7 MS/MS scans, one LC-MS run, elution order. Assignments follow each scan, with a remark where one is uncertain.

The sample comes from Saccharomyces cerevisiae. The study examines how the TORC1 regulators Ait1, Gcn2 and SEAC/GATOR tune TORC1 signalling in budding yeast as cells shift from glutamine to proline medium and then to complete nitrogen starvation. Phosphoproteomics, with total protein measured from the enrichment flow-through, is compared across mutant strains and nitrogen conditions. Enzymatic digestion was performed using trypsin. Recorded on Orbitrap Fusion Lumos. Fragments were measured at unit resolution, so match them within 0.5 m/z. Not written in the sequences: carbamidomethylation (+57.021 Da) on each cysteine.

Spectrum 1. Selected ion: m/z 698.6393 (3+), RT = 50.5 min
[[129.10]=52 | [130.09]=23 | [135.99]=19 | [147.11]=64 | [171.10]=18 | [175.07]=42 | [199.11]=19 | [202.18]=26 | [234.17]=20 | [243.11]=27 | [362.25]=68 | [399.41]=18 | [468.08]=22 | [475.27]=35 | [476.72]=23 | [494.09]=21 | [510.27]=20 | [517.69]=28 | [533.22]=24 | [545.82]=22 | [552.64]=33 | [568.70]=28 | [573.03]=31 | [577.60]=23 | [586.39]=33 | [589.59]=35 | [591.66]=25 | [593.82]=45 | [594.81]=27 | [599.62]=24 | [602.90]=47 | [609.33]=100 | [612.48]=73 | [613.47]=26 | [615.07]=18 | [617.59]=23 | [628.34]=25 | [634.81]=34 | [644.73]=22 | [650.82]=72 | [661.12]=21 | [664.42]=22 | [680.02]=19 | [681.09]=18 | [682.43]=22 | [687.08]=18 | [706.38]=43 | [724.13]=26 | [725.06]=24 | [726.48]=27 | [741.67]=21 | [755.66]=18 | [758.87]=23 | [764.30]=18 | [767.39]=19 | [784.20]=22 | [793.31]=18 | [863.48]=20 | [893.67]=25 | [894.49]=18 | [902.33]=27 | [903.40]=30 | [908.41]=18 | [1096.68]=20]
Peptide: SSSNSSSS[Phospho]GHQNEIHIGASK
Chance of being right: 45%
Not ruled out: SSSNSSS[Phospho]SGHQNEIHIGASK 30%; SSSNSS[Phospho]SSGHQNEIHIGASK 10%
These differ only in where the modification sits.
Ion assignments, assuming the first:
y1-H2O 129.10
y1 147.11
b2 175.07
y2 234.17
y4 362.25
y5 475.27
b6-NH3 533.22
y6 612.48
y6 iso1 613.47
y11++ or b19-H3PO4+++ 617.59
b14++ 741.67
y15-H3PO4++ 767.39
y10 1096.68

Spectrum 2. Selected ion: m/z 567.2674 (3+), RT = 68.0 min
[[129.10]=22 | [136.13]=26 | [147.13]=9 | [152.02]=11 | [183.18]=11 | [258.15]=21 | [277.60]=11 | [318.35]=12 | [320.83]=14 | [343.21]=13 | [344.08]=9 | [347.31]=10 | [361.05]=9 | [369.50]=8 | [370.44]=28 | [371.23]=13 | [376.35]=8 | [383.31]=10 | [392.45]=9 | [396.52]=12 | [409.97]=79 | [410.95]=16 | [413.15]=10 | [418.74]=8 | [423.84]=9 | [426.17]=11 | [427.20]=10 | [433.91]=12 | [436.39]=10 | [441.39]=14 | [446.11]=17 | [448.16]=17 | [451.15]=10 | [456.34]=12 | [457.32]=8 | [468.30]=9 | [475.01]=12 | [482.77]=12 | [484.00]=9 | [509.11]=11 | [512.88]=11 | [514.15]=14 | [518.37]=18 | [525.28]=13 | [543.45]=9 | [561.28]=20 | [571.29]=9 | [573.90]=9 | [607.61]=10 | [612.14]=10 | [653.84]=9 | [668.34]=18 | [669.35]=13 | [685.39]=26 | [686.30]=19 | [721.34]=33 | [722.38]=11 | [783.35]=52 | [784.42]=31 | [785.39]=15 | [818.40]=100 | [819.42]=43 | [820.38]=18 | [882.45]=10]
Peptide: KTNS[Phospho]TGNVPCLTAEK
Chance of being right: 60%
Not ruled out: KT[Phospho]NSTGNVPCLTAEK 25%; KTNST[Phospho]GNVPCLTAEK 15%
These differ only in where the modification sits.
Ion assignments, assuming the first:
y1-H2O 129.10
y1 147.13
b7-H3PO4++ 343.21
y3 347.31
y7++ 409.97
b9-H3PO4++ 441.39
y4 448.16
y5 561.28
b6-H3PO4 571.29
b5 612.14
y6 721.34
y6 iso1 722.38
b7 783.35
b7 iso1 784.42
y7 818.40
y7 iso1 819.42
b8 882.45

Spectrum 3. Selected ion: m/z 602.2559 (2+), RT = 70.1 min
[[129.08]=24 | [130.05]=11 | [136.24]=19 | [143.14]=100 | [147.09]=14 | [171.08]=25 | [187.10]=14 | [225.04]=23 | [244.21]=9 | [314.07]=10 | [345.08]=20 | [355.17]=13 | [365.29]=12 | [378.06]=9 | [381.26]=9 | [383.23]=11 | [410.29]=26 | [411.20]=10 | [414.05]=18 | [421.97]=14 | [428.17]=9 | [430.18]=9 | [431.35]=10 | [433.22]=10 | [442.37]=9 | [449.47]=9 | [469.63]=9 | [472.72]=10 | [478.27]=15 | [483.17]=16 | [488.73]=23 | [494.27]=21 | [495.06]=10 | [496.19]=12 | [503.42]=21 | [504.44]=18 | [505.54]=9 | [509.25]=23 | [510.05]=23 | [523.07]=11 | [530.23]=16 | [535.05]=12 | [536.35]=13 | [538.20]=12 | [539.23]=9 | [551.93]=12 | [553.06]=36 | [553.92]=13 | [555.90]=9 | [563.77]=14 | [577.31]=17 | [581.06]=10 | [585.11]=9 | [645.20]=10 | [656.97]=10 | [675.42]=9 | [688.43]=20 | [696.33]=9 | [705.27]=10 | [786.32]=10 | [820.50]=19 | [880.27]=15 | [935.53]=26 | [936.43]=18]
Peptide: GIDDQYS[Phospho]PTK
Chance of being right: 98%
Not ruled out: none found
Monoisotopic mass: 1202.4856 Da; Explained intensity: 35%; Bond coverage: 4 of 9; Stretches of unproven order: G1-I2, D3-Q5, Y6-S7, P8-T9
Ion assignments:
y1-H2O 129.08
immonium Y 136.24
a2 143.14
y1 147.09
b2 171.08
y3 345.08
b4-H2O 383.23
p-H3PO4++ 553.06
y5-H3PO4 577.31
y5 675.42
y6-H3PO4 705.27
y7-H3PO4 820.50
y8-H3PO4 935.53
y8-H3PO4 iso1 936.43

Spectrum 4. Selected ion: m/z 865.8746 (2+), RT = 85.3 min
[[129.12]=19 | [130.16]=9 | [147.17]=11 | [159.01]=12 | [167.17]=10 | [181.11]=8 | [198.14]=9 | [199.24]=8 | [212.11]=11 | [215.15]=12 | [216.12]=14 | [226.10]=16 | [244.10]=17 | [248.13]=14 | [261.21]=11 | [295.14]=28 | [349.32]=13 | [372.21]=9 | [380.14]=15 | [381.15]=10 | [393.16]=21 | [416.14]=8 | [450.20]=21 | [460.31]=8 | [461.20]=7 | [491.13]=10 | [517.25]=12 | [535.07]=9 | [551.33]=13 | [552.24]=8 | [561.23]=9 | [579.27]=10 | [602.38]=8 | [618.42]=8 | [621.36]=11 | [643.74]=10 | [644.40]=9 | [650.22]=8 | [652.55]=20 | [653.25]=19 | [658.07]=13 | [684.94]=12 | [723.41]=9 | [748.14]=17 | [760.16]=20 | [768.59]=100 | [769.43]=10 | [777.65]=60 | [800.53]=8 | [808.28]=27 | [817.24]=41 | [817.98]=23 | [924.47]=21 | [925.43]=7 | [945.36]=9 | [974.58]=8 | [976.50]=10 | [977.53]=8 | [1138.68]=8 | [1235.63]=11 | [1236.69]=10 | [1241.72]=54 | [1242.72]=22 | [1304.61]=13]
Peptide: ELS[Phospho]PNFSQEQTENK
Chance of being right: 70%
Not ruled out: ELSPNFS[Phospho]QEQTENK 20%
These differ only in where the modification sits.
Ion assignments, assuming the first:
y1-H2O 129.12
y1 147.17
a2 215.15
y2-NH3 244.10
y2 261.21
y3-H2O 372.21
y4 491.13
y5-NH3 602.38
b5 621.36
y6 748.14
b6 768.59
b6 iso1 769.43
p-H3PO4++ 817.24
y8-H2O 945.36
y11-NH3 1304.61

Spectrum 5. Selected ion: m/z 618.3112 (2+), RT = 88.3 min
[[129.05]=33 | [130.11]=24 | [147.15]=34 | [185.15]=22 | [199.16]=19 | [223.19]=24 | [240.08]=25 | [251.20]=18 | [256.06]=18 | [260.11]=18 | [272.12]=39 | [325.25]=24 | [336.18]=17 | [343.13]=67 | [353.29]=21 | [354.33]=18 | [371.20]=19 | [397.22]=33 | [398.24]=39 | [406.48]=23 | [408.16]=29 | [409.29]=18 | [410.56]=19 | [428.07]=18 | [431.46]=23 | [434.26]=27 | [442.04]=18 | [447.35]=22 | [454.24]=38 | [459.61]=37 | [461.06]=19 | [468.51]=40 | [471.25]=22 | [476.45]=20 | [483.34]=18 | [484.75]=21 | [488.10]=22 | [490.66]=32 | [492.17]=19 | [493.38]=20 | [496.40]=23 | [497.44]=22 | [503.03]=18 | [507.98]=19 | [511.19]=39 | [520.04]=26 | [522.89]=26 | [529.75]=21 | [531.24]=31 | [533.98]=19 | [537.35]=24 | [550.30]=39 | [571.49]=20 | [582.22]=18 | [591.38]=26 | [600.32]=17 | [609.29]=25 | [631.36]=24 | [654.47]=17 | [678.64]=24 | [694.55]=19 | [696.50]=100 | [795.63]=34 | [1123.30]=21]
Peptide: SDS[Phospho]AVSIVHLK
Chance of being right: 60%
Not ruled out: S[Phospho]DSAVSIVHLK 35%
These differ only in where the modification sits.
Ion assignments, assuming the first:
y1-H2O 129.05
y1 147.15
b2-H2O 185.15
y2 260.11
b3-H3PO4 272.12
b4-H3PO4 343.13
y3 397.22
y7++ 398.24
y9-H3PO4++ 468.51
y4 496.40
y6 696.50
y7 795.63

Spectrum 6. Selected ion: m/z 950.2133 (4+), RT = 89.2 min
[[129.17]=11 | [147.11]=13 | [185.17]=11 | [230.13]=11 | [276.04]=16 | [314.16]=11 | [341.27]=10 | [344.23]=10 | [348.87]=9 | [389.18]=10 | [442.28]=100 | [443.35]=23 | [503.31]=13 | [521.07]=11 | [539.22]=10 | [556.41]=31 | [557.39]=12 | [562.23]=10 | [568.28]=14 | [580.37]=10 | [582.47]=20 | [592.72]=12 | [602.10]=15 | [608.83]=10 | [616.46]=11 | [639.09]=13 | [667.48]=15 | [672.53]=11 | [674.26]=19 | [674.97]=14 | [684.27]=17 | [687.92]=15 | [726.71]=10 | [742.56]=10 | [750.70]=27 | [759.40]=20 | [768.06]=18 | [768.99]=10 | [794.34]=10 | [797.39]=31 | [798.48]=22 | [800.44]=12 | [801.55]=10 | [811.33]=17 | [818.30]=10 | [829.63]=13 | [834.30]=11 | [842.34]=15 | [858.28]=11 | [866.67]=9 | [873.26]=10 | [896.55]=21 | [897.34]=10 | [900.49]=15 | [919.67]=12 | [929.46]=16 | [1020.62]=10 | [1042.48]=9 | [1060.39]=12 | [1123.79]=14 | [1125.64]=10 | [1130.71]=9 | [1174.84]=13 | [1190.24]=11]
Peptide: KTS[Phospho]NSNLNSHLASTPTTSTNQTTSNSFVLQNPPTK
Chance of being right: 20%
Not ruled out: KTSNS[Phospho]NLNSHLASTPTTSTNQTTSNSFVLQNPPTK 15%; KTSNSNLNSHLAST[Phospho]PTTSTNQTTSNSFVLQNPPTK 15%; KTSNSNLNS[Phospho]HLASTPTTSTNQTTSNSFVLQNPPTK 10%; something unlisted 40%
These differ only in where the modification sits.
Ion assignments, assuming the first:
y1-H2O 129.17
y1 147.11
b2 230.13
y4 442.28
y4 iso1 443.35
y5 556.41
y5 iso1 557.39
b10++ 582.47
b11++ 639.09
y6 or a6 684.27
y7 797.39
y8 896.55
y10 1130.71

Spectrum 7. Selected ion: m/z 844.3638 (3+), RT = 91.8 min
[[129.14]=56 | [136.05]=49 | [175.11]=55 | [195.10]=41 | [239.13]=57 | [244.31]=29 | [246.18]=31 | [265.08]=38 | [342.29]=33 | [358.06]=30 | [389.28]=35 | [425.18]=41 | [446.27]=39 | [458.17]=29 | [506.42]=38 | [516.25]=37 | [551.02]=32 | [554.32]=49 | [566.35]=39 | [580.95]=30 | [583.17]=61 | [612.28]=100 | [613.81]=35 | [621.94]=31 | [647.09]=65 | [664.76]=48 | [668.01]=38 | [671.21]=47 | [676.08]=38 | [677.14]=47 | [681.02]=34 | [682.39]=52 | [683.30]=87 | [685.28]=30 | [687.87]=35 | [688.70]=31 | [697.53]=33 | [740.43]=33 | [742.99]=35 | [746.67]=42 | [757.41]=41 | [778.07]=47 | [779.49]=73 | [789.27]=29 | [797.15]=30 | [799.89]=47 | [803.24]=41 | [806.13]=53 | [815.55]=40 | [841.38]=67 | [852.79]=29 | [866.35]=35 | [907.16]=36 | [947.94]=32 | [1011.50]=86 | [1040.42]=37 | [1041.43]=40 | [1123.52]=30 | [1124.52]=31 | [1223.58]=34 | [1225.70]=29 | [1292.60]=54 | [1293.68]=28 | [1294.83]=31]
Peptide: HTAEDELEDTPS[Phospho]DGIEEHLSAR
Chance of being right: 60%
Not ruled out: HTAEDELEDT[Phospho]PSDGIEEHLSAR 35%
These differ only in where the modification sits.
Ion assignments, assuming the first:
y1 175.11
b2 239.13
y2 246.18
b6++ 342.29
y4 446.27
y12-H2O+++ 458.17
b6 683.30
b14-H3PO4++ 740.43
y13++ 746.67
b14++ 789.27
y7 841.38
y9 1011.50
b9 1040.42